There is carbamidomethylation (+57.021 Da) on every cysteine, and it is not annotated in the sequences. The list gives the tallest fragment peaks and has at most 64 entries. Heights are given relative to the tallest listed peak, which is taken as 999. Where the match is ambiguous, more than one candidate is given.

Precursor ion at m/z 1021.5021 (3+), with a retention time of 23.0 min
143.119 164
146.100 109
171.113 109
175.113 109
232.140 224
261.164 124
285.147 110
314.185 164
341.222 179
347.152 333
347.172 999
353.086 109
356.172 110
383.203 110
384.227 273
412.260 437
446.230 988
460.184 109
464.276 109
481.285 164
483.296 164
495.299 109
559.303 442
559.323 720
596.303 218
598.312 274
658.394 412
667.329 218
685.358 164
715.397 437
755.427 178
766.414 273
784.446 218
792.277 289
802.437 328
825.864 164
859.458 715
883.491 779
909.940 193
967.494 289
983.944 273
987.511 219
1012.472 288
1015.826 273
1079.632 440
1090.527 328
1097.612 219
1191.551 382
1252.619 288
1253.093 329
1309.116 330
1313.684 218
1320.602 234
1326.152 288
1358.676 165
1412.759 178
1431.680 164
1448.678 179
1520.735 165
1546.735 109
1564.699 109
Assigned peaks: y2 at 232.140, y3 at 347.172, y4 at 446.230, y5 at 559.323, y6 at 658.394, y7 at 715.397, y8 at 802.437, y9 at 859.458, y10 at 987.511, y12++ at 596.303, y13 at 1320.602, y14 at 1448.678, y16++ at 825.864, y21++ at 1090.527, y26++ at 1326.152, b2 at 171.113, b5 at 412.260, b6 at 483.296, b7 at 598.312, b8 at 685.358, b10 at 883.491, b12 at 1097.612, b14 at 1313.684, b15 at 1412.759, y8-H2O at 784.446, y14-NH3 at 1431.680, b8-H2O at 667.329, b9-H2O at 766.414, a2 at 143.119, parent-NH3+++ at 1015.826
First choice: VAAAVADSVVTIESVSDQEGM(+15.99)QGSGVIVDGR [0.99]
Mods: oxidation on M21 | Calculated monoisotopic mass: 3061.4874 Da | Error: -0.9 ppm | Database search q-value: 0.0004 | Measured neutral mass: 3061.484 Da | Order not shown by the fragments: V1-A2, A3-V5, T11-I12, E13-S14, S16-D17, G20-M21, G30-R31

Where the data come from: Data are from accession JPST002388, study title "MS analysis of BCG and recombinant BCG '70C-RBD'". Sample details: organism: Mycobacterium bovis BCG; medium: Sauton medium; extract: SDS-PAGE gel band, in-gel trypsin digest. Enzymatic digestion was performed using trypsin. Instrument for these spectra: TripleTOF 5600.